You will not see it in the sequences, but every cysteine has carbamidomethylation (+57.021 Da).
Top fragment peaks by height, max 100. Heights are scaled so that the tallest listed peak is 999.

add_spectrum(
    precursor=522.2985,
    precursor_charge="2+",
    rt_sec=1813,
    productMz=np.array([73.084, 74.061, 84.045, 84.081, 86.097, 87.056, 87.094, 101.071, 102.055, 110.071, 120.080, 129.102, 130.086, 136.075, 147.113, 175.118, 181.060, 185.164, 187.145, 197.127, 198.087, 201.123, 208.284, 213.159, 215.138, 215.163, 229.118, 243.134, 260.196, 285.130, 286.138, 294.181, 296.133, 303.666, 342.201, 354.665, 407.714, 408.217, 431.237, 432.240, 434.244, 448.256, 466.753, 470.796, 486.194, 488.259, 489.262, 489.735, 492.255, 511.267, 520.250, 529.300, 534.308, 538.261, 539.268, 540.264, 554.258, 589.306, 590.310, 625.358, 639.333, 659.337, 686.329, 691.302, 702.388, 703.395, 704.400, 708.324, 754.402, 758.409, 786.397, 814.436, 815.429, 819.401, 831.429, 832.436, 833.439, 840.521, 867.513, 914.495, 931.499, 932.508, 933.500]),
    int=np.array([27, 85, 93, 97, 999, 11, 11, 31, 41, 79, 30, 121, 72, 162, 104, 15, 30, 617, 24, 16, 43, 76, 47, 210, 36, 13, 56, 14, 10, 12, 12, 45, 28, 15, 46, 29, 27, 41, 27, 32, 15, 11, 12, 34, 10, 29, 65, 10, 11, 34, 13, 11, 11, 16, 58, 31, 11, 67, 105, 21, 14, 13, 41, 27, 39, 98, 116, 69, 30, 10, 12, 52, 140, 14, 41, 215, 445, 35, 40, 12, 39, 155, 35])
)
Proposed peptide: IVELTGHFK (high, 99%)
Chemical formula: C49H78N12O13
Calculated mass: 1042.5811 Da
Error: +1.3 ppm
Share of listed intensity explained: 54%
Bond coverage: 7 of 8
Order not fixed by the main ion series: I1-V2
Annotation:
- imm T, 74.061
- imm E-18, 84.045
- imm K-17, 84.081
- imm L/I, 86.097
- imm E, 102.055
- imm H, 110.071
- imm F, 120.080
- y_1-18, 129.102
- y_1-17, 130.086
- y_1, 147.113
- a_2, 185.164
- internal LT-28, 187.145
- internal LT-18, 197.127
- internal VE-28, 201.123
- b_2, 213.159
- internal LT, 215.138
- internal VE, 229.118
- internal EL, 243.134
- y_2, 294.181
- internal TGH, 296.133
- b_3, 342.201
- y_3, 431.237
- y_4, 488.259
- y_5, 589.306
- y_6, 702.388
- y_7, 831.429

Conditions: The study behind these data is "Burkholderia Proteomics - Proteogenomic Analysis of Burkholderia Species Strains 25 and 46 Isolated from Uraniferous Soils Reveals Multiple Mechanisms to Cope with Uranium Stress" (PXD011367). The sample is from Burkholderia sp. H5.7(2011). Proteins were subjected to digestion with trypsin. MS instrument: Q Exactive.